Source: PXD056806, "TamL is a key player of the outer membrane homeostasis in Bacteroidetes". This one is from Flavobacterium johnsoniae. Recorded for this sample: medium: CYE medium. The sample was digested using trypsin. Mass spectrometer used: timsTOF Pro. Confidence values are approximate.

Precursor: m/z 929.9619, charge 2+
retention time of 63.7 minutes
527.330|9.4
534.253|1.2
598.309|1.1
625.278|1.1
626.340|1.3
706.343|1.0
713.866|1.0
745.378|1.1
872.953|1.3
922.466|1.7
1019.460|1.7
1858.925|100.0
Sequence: DLTEMAEEGKLDPVVGR
Chance of being right: 0.60
Neutral mass: 1857.909 Da
Ions assigned: 527.330: y(5), 626.340: y(12)-H2O++, 1858.925: prec